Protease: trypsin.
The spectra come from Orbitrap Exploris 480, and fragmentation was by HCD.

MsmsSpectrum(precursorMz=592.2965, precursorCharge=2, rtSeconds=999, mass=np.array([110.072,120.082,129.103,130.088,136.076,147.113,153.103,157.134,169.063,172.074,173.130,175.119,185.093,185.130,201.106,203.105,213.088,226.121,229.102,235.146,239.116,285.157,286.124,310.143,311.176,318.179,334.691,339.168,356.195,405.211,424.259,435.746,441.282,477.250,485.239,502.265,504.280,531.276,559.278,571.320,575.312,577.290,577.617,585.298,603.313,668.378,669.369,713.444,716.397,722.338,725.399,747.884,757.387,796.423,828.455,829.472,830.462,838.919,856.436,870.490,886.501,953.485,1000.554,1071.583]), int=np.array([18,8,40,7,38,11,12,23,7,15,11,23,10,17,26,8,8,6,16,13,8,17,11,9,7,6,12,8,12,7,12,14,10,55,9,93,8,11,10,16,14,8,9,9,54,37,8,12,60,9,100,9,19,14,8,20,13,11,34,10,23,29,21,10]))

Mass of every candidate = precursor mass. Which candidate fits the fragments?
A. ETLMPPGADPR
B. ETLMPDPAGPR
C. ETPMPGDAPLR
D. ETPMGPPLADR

D. b and y ion matches: 3 for A, 3 for B, 6 for C and 8 for D.

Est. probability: 99%
Interpreted peaks: y7 725.399; y9++ 477.250; y6 668.378; y8 856.436; y9 953.485; y1 175.119; y5 571.320; y6++ 334.691; internal PMG 286.124; b3-H2O 310.143; a2 203.105; b2-H2O 213.088
Looks chimeric with: LANGLLTPSNGK (2+), giving y1 147.113; b2 185.130; y3 318.179; b4 356.195; y4 405.211; y5 502.265; y6 603.313; y7 716.397; y9 886.501; y11 1071.583